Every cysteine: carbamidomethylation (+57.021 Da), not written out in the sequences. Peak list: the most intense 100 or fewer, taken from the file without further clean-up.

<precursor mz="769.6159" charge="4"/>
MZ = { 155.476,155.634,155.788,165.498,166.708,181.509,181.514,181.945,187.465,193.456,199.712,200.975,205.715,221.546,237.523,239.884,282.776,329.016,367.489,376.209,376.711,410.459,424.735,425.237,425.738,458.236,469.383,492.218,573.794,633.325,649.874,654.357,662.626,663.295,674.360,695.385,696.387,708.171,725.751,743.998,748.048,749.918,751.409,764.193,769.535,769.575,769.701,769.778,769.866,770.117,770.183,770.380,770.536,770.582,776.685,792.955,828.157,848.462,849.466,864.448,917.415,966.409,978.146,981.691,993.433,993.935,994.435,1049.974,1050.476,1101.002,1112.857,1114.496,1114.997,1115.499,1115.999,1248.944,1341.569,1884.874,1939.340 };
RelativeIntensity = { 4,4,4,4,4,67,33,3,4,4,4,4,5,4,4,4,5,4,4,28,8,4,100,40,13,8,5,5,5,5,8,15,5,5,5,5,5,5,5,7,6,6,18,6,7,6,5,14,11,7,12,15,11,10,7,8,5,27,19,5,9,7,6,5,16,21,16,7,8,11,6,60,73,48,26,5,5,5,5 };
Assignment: LLPPPLGCHGGGHTACGGVDCGGGGSVKSSAR (prob. 60%)
Neutral mass: 3074.434 Da
Marked peaks: y9 2+ = 424.735 | b23 2+ isotope = 1114.997 | b23 2+ = 1114.496 | b23 2+ 2nd isotope = 1115.499 | y9 2+ isotope = 425.237 | b8 = 848.462 | b23 2+ 3rd isotope = 1115.999 | b8 isotope = 849.466 | y9 2+ 2nd isotope = 425.738

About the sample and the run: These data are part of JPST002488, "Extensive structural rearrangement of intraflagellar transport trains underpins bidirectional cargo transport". Sample organism: Chlamydomonas reinhardtii. The sample: strain: CC-4422 (dhc1b-3, mt+); genotype: dhc1b-3 temperature-sensitive dynein-2 heavy chain mutant; material: cilia; treatment: 34 °C for 10 hours, in situ DSSO cross-linking; medium: Tris-acetate-phosphate (TAP); extract: DSSO cross-linked peptides, size exclusion chromatography fraction; fraction: SEC A4. The proteins had been digested by trypsin. The instrument used was Orbitrap Eclipse.